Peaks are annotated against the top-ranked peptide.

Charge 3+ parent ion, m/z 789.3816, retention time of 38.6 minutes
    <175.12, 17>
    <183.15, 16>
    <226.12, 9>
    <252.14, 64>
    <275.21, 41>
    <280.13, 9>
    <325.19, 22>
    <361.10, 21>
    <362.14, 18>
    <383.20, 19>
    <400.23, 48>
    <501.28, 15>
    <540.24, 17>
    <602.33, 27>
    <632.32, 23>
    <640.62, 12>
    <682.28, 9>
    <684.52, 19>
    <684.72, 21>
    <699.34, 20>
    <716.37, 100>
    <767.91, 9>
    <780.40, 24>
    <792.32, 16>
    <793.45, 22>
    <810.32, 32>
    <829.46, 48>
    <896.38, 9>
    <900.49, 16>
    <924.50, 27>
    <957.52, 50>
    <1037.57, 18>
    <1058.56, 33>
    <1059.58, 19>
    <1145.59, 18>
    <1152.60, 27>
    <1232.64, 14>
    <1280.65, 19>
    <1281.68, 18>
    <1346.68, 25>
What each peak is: {"y1": 175.12, "y3": 400.23, "y4": 501.28, "y5": 602.33, "y6": 716.37, "y7": 829.46, "y8": 900.49, "y9": 957.52, "y10": 1058.56, "y11": 1145.59, "y12": 1232.64, "y13": 1346.68, "b6": 682.28, "b7": 810.32, "y3-NH3": 383.20, "y6-NH3": 699.34, "b3-H2O": 362.14, "b7-H2O": 792.32, "QP internal": 226.12, "PLN internal": 325.19}
Peptide: YSESSQQPLNSSTGAINTTPQR
Reliability: 99%
Mods: none
Chemical formula: C97H156N30O39
Monoisotopic mass: 2365.1146 Da
Error: +3.5 ppm
Share of listed intensity explained: 56%
Precursor neutral mass: 2365.123 Da

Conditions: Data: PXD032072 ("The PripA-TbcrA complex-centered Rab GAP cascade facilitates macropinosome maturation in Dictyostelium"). Derived from Dictyostelium discoideum. Proteolysis was carried out with trypsin. Acquired on Q Exactive with HCD.